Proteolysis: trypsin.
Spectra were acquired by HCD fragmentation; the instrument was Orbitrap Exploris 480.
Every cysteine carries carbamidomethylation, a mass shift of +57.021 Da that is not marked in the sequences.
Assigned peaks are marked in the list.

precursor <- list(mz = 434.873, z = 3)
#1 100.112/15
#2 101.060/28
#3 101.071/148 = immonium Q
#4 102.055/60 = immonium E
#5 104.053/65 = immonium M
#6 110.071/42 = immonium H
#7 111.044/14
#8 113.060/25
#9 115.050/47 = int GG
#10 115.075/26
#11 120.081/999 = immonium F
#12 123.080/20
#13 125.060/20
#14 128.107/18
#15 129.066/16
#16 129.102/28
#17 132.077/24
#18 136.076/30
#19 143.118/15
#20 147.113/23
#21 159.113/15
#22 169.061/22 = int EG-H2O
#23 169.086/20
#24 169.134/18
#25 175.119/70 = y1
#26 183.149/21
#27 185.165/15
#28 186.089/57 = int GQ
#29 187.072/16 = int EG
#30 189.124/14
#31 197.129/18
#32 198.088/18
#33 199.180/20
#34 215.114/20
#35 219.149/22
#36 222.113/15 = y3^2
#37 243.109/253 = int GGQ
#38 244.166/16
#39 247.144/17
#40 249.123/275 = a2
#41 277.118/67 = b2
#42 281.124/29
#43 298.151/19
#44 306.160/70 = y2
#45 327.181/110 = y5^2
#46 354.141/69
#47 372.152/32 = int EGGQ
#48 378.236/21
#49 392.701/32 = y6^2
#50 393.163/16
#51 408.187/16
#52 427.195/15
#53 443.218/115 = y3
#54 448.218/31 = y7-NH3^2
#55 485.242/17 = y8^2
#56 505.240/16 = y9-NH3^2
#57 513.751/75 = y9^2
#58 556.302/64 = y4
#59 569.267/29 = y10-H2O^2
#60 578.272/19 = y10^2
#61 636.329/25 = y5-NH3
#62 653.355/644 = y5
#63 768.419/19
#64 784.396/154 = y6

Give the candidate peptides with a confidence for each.
FEGGQMPLHMR
Confidence in the match: 99%

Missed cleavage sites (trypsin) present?
No, none.